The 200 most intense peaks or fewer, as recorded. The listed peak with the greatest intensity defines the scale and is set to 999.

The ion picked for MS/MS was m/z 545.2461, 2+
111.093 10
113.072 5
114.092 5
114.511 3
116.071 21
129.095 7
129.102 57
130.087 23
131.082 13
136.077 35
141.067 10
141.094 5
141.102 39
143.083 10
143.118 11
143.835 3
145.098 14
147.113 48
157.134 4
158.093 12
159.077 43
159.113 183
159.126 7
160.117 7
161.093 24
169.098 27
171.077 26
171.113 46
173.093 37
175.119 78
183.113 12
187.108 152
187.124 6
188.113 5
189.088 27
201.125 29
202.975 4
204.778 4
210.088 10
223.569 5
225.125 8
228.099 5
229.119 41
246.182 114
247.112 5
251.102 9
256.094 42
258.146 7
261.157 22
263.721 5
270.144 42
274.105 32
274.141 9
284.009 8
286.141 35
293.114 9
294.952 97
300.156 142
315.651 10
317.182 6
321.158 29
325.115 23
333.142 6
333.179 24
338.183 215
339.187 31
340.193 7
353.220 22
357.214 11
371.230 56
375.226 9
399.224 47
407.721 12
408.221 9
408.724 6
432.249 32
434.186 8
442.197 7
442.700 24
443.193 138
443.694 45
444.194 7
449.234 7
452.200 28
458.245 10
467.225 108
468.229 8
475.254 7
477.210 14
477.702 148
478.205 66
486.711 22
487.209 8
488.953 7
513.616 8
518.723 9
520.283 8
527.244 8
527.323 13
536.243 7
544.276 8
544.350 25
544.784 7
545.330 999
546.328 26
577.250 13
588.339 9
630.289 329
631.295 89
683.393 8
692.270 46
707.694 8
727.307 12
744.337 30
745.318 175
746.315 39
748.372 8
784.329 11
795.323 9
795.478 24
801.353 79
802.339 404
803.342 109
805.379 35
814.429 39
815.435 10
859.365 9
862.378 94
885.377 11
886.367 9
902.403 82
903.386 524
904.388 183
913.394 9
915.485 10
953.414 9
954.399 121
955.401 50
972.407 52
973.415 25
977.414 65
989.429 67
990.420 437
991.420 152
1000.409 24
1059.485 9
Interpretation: VSTGN(+0.98)YEYR - 99%
Modified residues: deamidation on N5
Molecular formula: C47H68N12O18
Theoretical neutral mass: 1088.4775 Da
Source protein: PRKCA-binding protein (PICK1, Q9NRD5)
Protein positions: 287-295
Species: Homo sapiens
Measured neutral mass: 1088.478 Da
Residues whose order the peaks leave open: none
Matched peaks: y1 = 175.119; y2 = 338.183; y3 = 467.225; y4 = 630.289; y4²⁺ = 315.651; y5 = 745.318; y6 = 802.339; y7 = 903.386; y7²⁺ = 452.200; y8 = 990.420; b2 = 187.108; y1-NH3 = 158.093; y2-NH3 = 321.158; y5-H2O = 727.307; y6-H2O = 784.329; y7-H2O = 885.377; y7-NH3 = 886.367; y7-H2O²⁺ = 443.193; y8-H2O = 972.407; y8-H2O²⁺ = 486.711; b2-H2O = 169.098; b3-H2O = 270.144; b5-H2O = 442.197; a2 = 159.113; precursor-H2O²⁺ = 536.243; TG-CO internal = 131.082; TG-H2O internal = 141.067; TG internal = 159.077; ST-CO internal = 161.093; ST-H2O internal = 171.077; ST internal = 189.088; TGN(+0.98)-H2O internal = 256.094; TGN(+0.98) internal = 274.105; YE internal = 293.114; immonium Y = 136.077; a2 13C = 160.117; b2 13C = 188.113; y2 13C = 339.187; y2 13C2 = 340.193; y7-H2O²⁺ 13C = 443.694; y7-H2O²⁺ 13C2 = 444.194; y3 13C = 468.229; y8-H2O²⁺ 13C = 487.209; y4 13C = 631.295; y5 13C = 746.315; y6 13C = 803.342; y7 13C = 904.388; y8-H2O 13C = 973.415; y8 13C = 991.420

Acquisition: The sample material stems from Homo sapiens. Enzyme used for proteolysis: trypsin. Acquired with HCD fragmentation.